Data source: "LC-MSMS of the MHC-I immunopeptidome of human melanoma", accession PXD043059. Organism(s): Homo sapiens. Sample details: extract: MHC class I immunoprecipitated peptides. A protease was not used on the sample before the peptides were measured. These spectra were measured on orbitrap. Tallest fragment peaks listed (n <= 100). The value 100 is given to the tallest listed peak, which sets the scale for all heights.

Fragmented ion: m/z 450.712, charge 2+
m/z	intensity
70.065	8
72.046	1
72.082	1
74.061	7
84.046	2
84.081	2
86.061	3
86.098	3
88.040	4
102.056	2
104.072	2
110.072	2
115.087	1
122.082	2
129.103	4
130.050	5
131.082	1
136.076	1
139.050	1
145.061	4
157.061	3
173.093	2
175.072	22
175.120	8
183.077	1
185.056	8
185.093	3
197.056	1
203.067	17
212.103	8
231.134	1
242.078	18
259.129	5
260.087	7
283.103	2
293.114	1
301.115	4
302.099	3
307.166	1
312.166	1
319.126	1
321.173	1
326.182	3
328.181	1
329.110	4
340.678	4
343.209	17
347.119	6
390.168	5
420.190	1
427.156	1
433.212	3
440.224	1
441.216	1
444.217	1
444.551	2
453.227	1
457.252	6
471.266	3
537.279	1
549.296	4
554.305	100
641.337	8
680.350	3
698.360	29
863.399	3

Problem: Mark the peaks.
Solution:
554.305 → y5
698.360 → y7
175.072 → a2
242.078 → b3-18
343.209 → y3
203.067 → b2
70.065 → immonium P
641.337 → y6
185.056 → b2-18
212.103 → int. PN
175.120 → y1
260.087 → b3
457.252 → y4
347.119 → b4
340.678 → y7-18^2
145.061 → int. SG
88.040 → a1
329.110 → b4-18
326.182 → y3-17
185.093 → int. SP
680.350 → y7-18
321.173 → y6^2
440.224 → y4-17
312.166 → y6-18^2
537.279 → y5-17
319.126 → a4

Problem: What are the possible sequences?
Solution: DSGSPNPAR
Confidence in the match: high